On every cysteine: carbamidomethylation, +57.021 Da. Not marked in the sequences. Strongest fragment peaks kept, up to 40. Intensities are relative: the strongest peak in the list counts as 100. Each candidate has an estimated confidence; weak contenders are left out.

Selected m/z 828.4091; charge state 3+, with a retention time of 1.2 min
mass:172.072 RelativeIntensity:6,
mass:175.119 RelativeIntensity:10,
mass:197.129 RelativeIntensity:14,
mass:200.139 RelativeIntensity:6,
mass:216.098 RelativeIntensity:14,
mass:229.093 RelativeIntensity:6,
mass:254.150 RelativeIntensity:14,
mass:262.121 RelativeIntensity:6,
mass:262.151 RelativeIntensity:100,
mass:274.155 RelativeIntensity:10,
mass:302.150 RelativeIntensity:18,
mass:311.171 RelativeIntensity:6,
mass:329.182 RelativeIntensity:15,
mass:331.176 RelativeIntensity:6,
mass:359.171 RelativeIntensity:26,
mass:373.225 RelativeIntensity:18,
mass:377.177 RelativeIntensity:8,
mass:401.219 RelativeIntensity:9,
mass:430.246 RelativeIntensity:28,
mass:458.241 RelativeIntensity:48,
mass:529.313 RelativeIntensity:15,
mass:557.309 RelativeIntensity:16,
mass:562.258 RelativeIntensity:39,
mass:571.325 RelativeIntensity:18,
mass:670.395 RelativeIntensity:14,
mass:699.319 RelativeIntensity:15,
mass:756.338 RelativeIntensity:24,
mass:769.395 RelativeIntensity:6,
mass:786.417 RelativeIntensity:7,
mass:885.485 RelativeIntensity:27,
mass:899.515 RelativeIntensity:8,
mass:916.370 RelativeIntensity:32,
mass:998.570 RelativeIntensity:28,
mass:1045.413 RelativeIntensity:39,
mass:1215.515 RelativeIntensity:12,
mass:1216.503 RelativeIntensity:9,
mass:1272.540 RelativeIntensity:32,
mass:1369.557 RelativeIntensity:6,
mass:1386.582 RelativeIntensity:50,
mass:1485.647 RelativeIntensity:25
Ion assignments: 175.12 [y1 +R]; 262.15 [y2 +S]; 377.18 [y3 +D]; 562.26 [y5 +GQ]; 699.32 [y6 +H]; 756.34 [y7 +G]; 916.37 [y8 +C]; 1045.41 [y9 +E]; 1215.52 [y11 +GI]; 1272.54 [y12 +G]; 1386.58 [y13 +N]; 1485.65 [y14 +V]; 197.13 [b2 +VP]; 254.15 [b3 +G]; 401.22 [b4 +F]; 458.24 [b5 +G]; 557.31 [b6 +V]; 670.40 [b7 +I]; 885.49 [b9 +TN]; 998.57 [b10 +I]; 359.17 [y3-H2O]; 1369.56 [y13-NH3]; 373.23 [a4]; 430.25 [a5]; 529.31 [a6]; 172.07 [int. NG]; 216.10 [int. TN]; 229.09 [int. NGG]; 262.12 [int. GFG]; 302.15 [int. PGF]; 311.17 [int. ITN-H2O]; 329.18 [int. ITN]; 571.33 [int. PGFGVI]
First choice: VPGFGVITNIVNGGIECGHGQDSR
Match confidence: 0.95
Molecular formula: C105H167N33O35S
Theoretical neutral mass: 2482.2023 Da
Matched intensity: 94%
Measured neutral mass: 2482.205 Da

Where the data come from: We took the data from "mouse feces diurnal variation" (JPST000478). Fecal metaproteome; shotgun LC-MS/MS on a Q Exactive. The sample: organism: Mus musculus; material: feces. The protein sample was treated with trypsin for digestion. MS used: Q Exactive.